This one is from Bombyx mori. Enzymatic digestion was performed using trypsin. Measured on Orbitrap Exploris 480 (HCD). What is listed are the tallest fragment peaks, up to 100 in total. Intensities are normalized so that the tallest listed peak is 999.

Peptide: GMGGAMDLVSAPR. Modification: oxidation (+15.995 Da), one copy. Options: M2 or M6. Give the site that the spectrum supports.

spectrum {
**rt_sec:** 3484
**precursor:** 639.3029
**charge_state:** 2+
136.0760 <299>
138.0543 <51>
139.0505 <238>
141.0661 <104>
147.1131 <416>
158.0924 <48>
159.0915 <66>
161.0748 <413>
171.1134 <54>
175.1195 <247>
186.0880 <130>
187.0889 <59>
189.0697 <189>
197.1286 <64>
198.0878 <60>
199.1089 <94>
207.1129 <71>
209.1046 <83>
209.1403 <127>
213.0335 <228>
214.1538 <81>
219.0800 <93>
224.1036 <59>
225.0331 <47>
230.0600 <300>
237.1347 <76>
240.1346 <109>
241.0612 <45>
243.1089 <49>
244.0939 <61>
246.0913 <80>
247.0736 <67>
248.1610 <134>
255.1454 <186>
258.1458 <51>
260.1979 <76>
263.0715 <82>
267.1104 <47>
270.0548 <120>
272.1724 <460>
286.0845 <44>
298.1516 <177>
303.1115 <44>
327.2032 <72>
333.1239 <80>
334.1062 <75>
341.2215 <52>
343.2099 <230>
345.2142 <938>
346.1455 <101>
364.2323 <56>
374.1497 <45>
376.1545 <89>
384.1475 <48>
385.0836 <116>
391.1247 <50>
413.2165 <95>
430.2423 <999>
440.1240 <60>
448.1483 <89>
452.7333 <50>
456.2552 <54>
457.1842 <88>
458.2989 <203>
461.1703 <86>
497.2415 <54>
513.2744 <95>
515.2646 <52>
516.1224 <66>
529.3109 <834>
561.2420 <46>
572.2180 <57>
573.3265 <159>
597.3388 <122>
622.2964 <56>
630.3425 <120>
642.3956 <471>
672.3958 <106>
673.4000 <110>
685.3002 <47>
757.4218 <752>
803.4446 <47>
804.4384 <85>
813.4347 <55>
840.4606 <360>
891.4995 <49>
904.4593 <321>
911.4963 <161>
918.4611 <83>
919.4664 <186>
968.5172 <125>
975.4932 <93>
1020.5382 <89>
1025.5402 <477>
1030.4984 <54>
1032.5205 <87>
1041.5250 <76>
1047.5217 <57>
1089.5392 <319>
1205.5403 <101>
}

The peptide is GMGGAM(ox)DLVSAPR; the site is M6. Compatible with b2 at 189.0697, y8 at 904.4593 and y11 at 1089.5392: M6. Not compatible: M2.

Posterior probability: 99%
Labelled peaks:
175.12: y1
272.17: y2
343.21: y3
430.24: y4
529.31: y5
642.40: y6
757.42: y7
904.46: y8
452.73: y8 2+
975.49: y9
1032.52: y10
1089.54: y11
189.07: b2
246.09: b3
303.11: b4
374.15: b5
158.09: y1-NH3
255.15: y2-NH3
413.22: y4-NH3
840.46: y8-CH4SO
911.50: y9-CH4SO
968.52: y10-CH4SO
1025.54: y11-CH4SO
457.18: b6-CH4SO
572.22: b7-CH4SO
685.30: b8-CH4SO
161.07: a2
186.09: internal GGA
240.13: internal VSA-H2O
258.15: internal VSA
333.12: internal GGAM(ox)
334.11: internal AM(ox)D
376.15: internal M(ox)DL
Probably co-isolated: AC(cam)QDMVDIPTK/2 at m/z 639.30, with y1 147.11, y2 248.16, y3 345.21, y4 458.30, y5 573.33, y6 672.40, y8 918.46